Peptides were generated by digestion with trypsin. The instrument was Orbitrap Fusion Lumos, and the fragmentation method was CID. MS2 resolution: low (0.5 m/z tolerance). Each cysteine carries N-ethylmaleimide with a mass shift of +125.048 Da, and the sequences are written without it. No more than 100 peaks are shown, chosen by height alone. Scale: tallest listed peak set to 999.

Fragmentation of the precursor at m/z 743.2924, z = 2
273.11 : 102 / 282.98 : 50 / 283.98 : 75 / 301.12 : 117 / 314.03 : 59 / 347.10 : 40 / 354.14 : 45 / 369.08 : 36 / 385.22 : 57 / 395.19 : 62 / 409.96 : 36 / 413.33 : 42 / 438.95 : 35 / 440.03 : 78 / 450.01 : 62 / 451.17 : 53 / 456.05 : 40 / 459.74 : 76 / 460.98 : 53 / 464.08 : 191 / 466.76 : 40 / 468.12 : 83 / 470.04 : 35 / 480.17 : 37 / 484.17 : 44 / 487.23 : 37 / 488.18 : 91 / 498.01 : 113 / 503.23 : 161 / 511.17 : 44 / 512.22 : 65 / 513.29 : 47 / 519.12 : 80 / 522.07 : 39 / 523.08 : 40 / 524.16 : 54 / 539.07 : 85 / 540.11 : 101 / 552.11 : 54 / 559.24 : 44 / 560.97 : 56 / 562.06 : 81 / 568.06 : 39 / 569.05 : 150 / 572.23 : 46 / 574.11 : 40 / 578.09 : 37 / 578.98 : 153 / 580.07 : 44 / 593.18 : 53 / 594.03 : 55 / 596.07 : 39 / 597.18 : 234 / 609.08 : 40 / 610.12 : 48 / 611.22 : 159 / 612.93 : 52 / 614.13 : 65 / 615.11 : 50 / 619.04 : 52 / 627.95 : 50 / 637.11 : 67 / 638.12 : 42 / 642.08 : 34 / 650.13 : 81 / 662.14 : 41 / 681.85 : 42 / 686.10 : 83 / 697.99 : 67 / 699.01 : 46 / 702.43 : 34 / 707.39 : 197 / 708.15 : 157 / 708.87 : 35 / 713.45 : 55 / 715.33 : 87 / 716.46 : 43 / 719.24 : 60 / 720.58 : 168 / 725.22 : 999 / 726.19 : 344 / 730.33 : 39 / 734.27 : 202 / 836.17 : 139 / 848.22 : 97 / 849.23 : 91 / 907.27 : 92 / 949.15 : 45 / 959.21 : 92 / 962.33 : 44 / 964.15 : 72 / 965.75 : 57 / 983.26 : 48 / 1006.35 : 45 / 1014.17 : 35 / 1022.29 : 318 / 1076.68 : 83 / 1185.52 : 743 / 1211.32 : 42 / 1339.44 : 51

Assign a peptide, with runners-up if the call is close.
NWYDADM(+15.99)ACQK
Probability: 99%
Next best: -

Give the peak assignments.
503.23 is y3; 574.11 is y4; 836.17 is y6; 907.27 is y7; 1022.29 is y8; 1185.52 is y9; 686.10 is y10++; 301.12 is b2; 464.08 is b3; 578.98 is b4; 650.13 is b5; 983.26 is b8; 1211.32 is b9; 1339.44 is b10; 282.98 is b2-H2O; 283.98 is b2-NH3; 562.06 is b4-NH3; 273.11 is a2; 734.27 is p-H2O++; 580.07 is b4 isotope

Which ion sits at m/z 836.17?
That peak, m/z 836.17, is y6: the last 6 residues (DMACQK), charge 1+.

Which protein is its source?
Regenerating islet-derived protein 3-gamma (Reg3g, O09049), residues 60 to 70.

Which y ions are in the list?
y3, y4, y6, y7, y8, y9 and y10.